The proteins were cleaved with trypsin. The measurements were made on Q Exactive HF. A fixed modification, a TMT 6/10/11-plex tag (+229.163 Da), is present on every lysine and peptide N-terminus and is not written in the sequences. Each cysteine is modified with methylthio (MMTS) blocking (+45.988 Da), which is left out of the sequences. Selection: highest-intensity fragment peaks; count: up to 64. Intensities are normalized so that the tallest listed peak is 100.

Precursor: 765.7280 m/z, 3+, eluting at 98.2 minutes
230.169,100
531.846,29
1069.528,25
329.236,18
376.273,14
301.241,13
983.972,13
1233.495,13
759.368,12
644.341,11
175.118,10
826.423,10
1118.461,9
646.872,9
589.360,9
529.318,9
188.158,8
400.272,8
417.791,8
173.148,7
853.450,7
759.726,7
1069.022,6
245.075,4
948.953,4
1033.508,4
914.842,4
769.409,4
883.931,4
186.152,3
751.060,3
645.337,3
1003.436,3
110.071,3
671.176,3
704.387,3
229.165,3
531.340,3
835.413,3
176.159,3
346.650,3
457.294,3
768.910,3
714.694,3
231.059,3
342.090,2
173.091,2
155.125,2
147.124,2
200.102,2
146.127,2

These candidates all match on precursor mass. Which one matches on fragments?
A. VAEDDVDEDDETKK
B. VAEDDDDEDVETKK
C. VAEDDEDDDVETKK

The answer is C, VAEDDEDDDVETKK. Number of matched b and y ions: 11 for A, 15 for B and 18 for C.

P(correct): 99%
Interpreted peaks:
  230.169 tag ion
  231.059 int DD
  245.075 int ED
  301.241 a(1)
  329.236 b(1)
  376.273 y(1)
  400.272 b(2)
  417.791 y(3)^2
  529.318 b(3)
  531.846 y(5)^2
  589.360 y(6)^2
  644.341 b(4)
  646.872 y(7)^2
  704.387 y(8)^2
  759.368 b(5)
  759.726 precursor-H2O^3
  768.910 y(9)^2
  769.409 y(9)^2 M+1
  826.423 y(10)^2
  883.931 y(11)^2
  983.972 y(13)^2
  1003.436 b(7)
  1118.461 b(8)
  1233.495 b(9)